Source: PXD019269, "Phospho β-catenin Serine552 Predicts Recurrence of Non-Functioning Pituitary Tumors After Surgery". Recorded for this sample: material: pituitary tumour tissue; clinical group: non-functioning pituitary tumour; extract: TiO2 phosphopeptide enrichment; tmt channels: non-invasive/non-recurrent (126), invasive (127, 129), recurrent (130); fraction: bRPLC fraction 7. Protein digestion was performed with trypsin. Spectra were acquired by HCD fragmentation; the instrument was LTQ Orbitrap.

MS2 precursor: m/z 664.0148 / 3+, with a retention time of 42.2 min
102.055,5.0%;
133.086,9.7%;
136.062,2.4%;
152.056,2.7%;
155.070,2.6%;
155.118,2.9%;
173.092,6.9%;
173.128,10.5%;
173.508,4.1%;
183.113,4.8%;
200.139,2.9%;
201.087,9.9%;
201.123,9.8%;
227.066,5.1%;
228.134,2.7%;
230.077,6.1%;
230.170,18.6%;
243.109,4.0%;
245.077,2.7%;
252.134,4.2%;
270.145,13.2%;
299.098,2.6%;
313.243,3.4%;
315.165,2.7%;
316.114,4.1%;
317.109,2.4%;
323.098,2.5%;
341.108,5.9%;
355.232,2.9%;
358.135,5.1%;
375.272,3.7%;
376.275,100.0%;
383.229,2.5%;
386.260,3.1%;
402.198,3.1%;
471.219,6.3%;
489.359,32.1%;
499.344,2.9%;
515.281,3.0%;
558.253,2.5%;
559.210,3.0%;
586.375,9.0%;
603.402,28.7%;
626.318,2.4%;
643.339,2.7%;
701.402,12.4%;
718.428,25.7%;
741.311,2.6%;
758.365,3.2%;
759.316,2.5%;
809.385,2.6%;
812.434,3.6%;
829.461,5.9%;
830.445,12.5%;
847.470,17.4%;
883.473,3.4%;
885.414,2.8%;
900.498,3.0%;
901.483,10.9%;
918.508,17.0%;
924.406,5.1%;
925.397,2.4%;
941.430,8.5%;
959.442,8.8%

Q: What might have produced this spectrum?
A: LSSLNQDNSLAEDNLK[TMT6plex] 99%

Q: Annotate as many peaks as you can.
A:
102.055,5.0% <E immonium>;
133.086,9.7% <?>;
136.062,2.4% <?>;
152.056,2.7% <?>;
155.070,2.6% <?>;
155.118,2.9% <?>;
173.092,6.9% <internal AE-CO>;
173.128,10.5% <a2+>;
173.508,4.1% <?>;
183.113,4.8% <b2-H2O+>;
200.139,2.9% <internal LN-CO>;
201.087,9.9% <internal AE>;
201.123,9.8% <b2+>;
227.066,5.1% <internal ED-H2O>;
228.134,2.7% <internal LN>;
230.077,6.1% <internal DN>;
230.170,18.6% <tag ion>;
243.109,4.0% <internal NQ>;
245.077,2.7% <internal ED>;
252.134,4.2% <?>;
270.145,13.2% <b3-H2O+>;
299.098,2.6% <internal DNS-H2O>;
313.243,3.4% <?>;
315.165,2.7% <internal SLN>;
316.114,4.1% <internal AED>;
317.109,2.4% <internal DNS>;
323.098,2.5% <?>;
341.108,5.9% <?>;
355.232,2.9% <?>;
358.135,5.1% <internal NQD>;
375.272,3.7% <?>;
376.275,100.0% <y1+>;
383.229,2.5% <b4-H2O+>;
386.260,3.1% <?>;
402.198,3.1% <internal SSLN>;
471.219,6.3% <internal LNQD>;
489.359,32.1% <y2+>;
499.344,2.9% <?>;
515.281,3.0% <b5+>;
558.253,2.5% <?>;
559.210,3.0% <?>;
586.375,9.0% <y3-NH3+>;
603.402,28.7% <y3+>;
626.318,2.4% <b6-NH3+>;
643.339,2.7% <b6+>;
701.402,12.4% <y4-NH3+>;
718.428,25.7% <y4+>;
741.311,2.6% <?>;
758.365,3.2% <b7+>;
759.316,2.5% <?>;
809.385,2.6% <?>;
812.434,3.6% <?>;
829.461,5.9% <y5-H2O+>;
830.445,12.5% <y5-NH3+>;
847.470,17.4% <y5+>;
883.473,3.4% <?>;
885.414,2.8% <?>;
900.498,3.0% <y6-H2O+>;
901.483,10.9% <y6-NH3+>;
918.508,17.0% <y6+>;
924.406,5.1% <?>;
925.397,2.4% <?>;
941.430,8.5% <b9-H2O+>;
959.442,8.8% <b9+>

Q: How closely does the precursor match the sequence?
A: The expected m/z is 664.0145, making the error +0.4 ppm.